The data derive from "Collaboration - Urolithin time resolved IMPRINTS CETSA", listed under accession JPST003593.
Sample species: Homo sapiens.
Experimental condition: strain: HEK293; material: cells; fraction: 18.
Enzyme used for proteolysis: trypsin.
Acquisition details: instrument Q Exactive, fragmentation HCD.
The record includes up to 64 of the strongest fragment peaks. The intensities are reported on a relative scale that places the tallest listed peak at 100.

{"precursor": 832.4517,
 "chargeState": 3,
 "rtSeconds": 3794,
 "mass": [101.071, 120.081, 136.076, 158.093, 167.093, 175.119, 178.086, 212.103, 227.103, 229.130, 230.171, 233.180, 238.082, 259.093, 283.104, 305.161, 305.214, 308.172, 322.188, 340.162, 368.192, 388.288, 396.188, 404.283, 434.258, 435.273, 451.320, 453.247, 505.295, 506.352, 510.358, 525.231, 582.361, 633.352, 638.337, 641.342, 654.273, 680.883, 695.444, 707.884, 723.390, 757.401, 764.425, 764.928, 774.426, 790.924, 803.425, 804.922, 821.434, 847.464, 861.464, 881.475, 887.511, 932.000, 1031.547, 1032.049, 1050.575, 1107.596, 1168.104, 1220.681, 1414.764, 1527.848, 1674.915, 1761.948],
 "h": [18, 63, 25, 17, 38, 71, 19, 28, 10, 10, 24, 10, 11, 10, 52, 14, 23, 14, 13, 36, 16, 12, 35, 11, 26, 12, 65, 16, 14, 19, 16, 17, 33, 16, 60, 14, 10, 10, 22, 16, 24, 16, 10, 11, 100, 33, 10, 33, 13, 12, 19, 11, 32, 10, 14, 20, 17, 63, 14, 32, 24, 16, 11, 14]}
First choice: [TMTpro]-EAQTSFLH[Carbamidomethyl]LGYLPNQLFR (prob. 0.90)
Modifications: a TMTpro tag on the N-terminus and carbamidomethylation on H8
Chemical formula: C109[13C]7H176N28[15N]2O31
Monoisotopic mass: 2494.3293 Da
Precursor error: +1.6 ppm
Protein match: ATP-dependent RNA helicase DDX1 (DDX1, Q92499)
Protein positions: 721-738
Observed mass: 2494.333 Da
Order not fixed by the main ion series: P13-Q15
Fragment annotation: 101.07 Q immonium, 120.08 F immonium, 136.08 Y immonium, 158.09 y1-NH3, 175.12 y1, 212.10 PN internal, 305.16 y2-NH3, 305.21 tag ion, 308.17 LH[Carbamidomethyl] internal, 322.19 y2, 340.16 PNQ internal, 434.26 b1, 435.27 y3, 453.25 LPNQ internal, 505.30 b2, 633.35 b3, 638.34 b8^2, 707.88 y11^2, 723.39 b10^2, 757.40 y6-NH3, 764.43 y12^2, 764.93 y12^2+i, 774.43 y6, 803.43 b5-H2O, 804.92 b11^2, 821.43 b5, 861.46 b12^2, 881.48 y14^2, 887.51 y7, 932.00 y15^2, 1031.55 y17^2, 1032.05 y17^2+i, 1050.58 y8, 1107.60 y9, 1220.68 y10, 1414.76 y11, 1527.85 y12, 1674.92 y13, 1761.95 y14